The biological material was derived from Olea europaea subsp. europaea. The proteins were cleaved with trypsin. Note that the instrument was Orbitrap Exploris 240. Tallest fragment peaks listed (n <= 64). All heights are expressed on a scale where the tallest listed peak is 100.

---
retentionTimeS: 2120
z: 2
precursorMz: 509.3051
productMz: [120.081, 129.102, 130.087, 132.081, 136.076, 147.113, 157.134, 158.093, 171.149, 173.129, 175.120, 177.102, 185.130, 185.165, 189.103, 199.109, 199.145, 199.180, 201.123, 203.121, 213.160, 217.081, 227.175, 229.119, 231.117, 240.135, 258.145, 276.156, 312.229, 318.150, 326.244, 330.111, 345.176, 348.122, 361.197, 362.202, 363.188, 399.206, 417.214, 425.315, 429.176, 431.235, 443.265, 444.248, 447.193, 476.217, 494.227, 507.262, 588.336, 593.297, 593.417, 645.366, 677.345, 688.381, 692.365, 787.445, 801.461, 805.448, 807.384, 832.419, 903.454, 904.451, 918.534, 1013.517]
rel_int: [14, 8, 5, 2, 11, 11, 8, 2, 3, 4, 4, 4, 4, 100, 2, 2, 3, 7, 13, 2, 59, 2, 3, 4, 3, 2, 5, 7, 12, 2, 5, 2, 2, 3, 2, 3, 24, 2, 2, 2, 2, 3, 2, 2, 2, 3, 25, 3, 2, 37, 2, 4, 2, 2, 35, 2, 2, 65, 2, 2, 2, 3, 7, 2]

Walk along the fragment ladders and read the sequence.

Given a precursor m/z of 509.3051 and a charge of 2+, the neutral mass equals 1016.596 Da.

From the C-terminus, the y series, with water plus one proton (19.018) as its origin:
y1 147.113: +128.095 = K
y2 276.156: +129.043 = E
y3 363.188: +87.032 = S
y4 494.227: +131.039 = M
y5 593.297: +99.070 = V
y6 692.365: +99.068 = V
y7 805.448: +113.083 = L/I
y8 918.534: +113.086 = L/I
What is left from the last y ion to MH+: 99.07 = V

The b-ion series, read from the N-terminus, with a start of 1.007 (one proton):
b2 213.160: +212.153 = a gap that fits L/I + V (order open)
b3 326.244: +113.084 = L/I
b4 425.315: +99.071 = V

So the match is VIIVVMSEK, and its mass works out to 1016.594 Da. The mass differences alone cannot distinguish L from I.

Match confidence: near certain, 99%
Peaks accounted for: 129.102: y(1)-H2O | 130.087: y(1)-NH3 | 147.113: y(1) | 171.149: internal-VV-CO | 185.165: a(2) | 199.145: internal-VV | 199.180: internal-II-CO | 203.121: internal-VM-CO | 213.160: b(2) | 217.081: internal-SE | 227.175: internal-II | 231.117: internal-VM | 258.145: y(2)-H2O | 276.156: y(2) | 312.229: internal-IVV | 318.150: internal-VMS | 326.244: b(3) | 330.111: internal-MSE-H2O | 345.176: y(3)-H2O | 348.122: internal-MSE | 363.188: y(3) | 417.214: internal-VVMS | 425.315: b(4) | 447.193: internal-VMSE | 476.217: y(4)-H2O | 494.227: y(4) | 593.297: y(5) | 692.365: y(6) | 787.445: y(7)-H2O | 805.448: y(7) | 918.534: y(8)